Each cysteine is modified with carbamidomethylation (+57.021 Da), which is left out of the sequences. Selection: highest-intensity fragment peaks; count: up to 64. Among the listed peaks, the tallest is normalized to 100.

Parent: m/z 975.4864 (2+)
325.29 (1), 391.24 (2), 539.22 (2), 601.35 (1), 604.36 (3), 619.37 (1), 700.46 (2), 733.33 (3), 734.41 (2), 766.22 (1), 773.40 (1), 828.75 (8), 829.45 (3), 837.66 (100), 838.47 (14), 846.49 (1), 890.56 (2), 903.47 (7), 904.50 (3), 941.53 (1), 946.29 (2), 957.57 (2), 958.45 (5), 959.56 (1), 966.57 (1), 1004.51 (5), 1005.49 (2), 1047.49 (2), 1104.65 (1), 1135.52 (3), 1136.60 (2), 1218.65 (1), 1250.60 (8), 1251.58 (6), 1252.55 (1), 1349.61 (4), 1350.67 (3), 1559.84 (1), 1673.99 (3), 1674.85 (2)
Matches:
#1 YIPNLVDMTGLENVESR (99%)
Modifications: none; Precursor mass error: +0.9 ppm; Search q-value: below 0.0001
Assignments:
y15²⁺	837.66
y11	1250.60
y8	903.47
y11 isotope	1251.58
y9	1004.51
y12	1349.61
y6	733.33
y7-NH3	829.45
y10	1135.52
y5	604.36
y8 isotope	904.50
y15	1673.99
y12 isotope	1350.67
b6	700.46
b9	1047.49
y9 isotope	1005.49
y10 isotope	1136.60
y15 isotope	1674.85
y3	391.24
y6 isotope	734.41
y7	846.49
b5	601.35
b10	1104.65

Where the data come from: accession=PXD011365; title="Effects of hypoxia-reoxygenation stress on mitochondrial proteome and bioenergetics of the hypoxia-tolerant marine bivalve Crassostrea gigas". Sample: Magallana gigas. Conditions of this sample: material: gill mitochondria; extract: phosphoprotein-enriched mitochondrial proteins. The digest was prepared with trypsin. MS2 resolution: low (0.5 m/z tolerance).